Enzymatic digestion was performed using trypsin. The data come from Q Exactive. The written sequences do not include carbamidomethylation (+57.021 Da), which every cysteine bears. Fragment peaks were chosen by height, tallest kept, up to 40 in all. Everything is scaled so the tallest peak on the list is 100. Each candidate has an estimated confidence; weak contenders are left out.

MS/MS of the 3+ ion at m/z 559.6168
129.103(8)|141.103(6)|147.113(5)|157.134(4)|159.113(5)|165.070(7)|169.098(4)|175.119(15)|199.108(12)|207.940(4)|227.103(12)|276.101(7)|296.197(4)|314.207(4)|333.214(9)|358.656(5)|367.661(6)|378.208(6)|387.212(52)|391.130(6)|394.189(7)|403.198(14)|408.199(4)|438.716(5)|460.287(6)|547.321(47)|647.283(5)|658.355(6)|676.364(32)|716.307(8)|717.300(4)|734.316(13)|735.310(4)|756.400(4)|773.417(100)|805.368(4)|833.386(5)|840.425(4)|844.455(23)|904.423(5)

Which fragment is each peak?
y1: 175.119
y4: 460.287
y5: 547.321
y6: 676.364
y7: 773.417
y7 2+: 387.212
y8: 844.455
b2: 276.101
b3: 391.130
b5: 647.283
b6: 734.316
b6 2+: 367.661
b7: 833.386
b8: 904.423
y6-H2O: 658.355
y7-H2O 2+: 378.208
b6-H2O: 716.307
b6-H2O 2+: 358.656
b8-CH4SO: 840.425
int. AP-CO: 141.103
int. AP: 169.098
int. PE-CO: 199.108
int. PE: 227.103

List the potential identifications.
M(+15.99)QDKQSVAPESTALR
How sure: almost certain, 99%

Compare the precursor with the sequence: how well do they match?
Computed m/z 559.6139, giving +5.1 ppm error.

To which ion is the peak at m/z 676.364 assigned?
For m/z 676.364, the assignment is y6: the last 6 residues (ESTALR), charge 1+.